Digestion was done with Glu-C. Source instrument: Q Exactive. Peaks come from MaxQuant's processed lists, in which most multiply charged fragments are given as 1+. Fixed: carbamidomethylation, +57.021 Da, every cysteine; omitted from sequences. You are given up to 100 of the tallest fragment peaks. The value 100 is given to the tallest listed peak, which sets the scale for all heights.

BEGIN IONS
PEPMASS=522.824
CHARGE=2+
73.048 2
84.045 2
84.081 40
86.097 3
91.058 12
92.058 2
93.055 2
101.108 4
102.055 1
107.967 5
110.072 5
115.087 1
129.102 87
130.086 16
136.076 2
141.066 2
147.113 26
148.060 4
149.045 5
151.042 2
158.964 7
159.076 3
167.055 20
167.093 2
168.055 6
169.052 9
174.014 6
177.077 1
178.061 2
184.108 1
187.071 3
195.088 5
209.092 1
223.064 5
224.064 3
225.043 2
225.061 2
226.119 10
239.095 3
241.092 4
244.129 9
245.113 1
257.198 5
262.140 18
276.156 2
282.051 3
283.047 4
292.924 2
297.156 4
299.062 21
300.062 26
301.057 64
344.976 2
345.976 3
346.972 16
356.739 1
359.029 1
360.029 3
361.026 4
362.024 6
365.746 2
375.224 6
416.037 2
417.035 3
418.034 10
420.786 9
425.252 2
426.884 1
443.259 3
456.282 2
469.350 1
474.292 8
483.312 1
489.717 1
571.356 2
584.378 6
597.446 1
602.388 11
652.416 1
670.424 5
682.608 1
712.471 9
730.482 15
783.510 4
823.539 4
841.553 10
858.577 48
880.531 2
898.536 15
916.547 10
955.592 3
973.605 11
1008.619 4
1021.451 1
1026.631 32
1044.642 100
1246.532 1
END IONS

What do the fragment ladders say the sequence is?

Precursor m/z = 522.824, charge = 2+, neutral mass = 1043.633 Da.

Stepping through the y ions from the C-terminus, beginning from water plus a proton (19.018):
y1 147.113: +128.095 = K
y2 262.140: +115.027 = D
y3 375.224: +113.084 = L/I
y4 474.292: +99.068 = V
y5 602.388: +128.096 = K
y6 730.482: +128.094 = K
y7 858.577: +128.095 = K
y8 973.605: +115.028 = D
The gap from the last y ion to the whole peptide (MH+) is 71.04, which corresponds to A

We read the b series from the N-terminus, starting from a proton (1.007):
b 187.071: +186.064 = a gap, perhaps W, or A + D, or E + G
b 443.259: +256.188 = a gap consistent with K + K
b 571.356: +128.097 = K
b 670.424: +99.068 = V
b 783.510: +113.086 = L/I
b 898.536: +115.026 = D
From the last b ion to the whole peptide (MH+ - H2O): 128.09 = K

ADKKKVLDK is the matched peptide, and its calculated mass is 1043.634 Da. The masses do not tell L from I, so that choice is not read from the ladders.

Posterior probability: 0.99
Peak identities:
m/z 1044.642: precursor
m/z 129.102: y1-H2O
m/z 858.577: y7
m/z 84.081: imm K-NH3
m/z 147.113: y1
m/z 262.140: y2
m/z 130.086: y1-NH3
m/z 730.482: y6
m/z 898.536: b8
m/z 973.605: y8
m/z 602.388: y5
m/z 841.553: y7-NH3
m/z 420.786: y7-H2O++
m/z 712.471: y6-H2O
m/z 244.129: y2-H2O
m/z 474.292: y4
m/z 375.224: y3
m/z 584.378: y5-H2O
m/z 670.424: b6
m/z 783.510: b7
m/z 101.108: imm K
m/z 297.156: b3-H2O
m/z 159.076: a2
m/z 443.259: b4
m/z 187.071: b2
m/z 955.592: y8-H2O
m/z 86.097: imm L/I
m/z 365.746: y6++
m/z 456.282: y4-H2O
m/z 425.252: b4-H2O
m/z 880.531: b8-H2O
m/z 571.356: b5
m/z 356.739: y6-H2O++
m/z 652.416: b6-H2O
m/z 245.113: y2-NH3
m/z 469.350: KKVL internal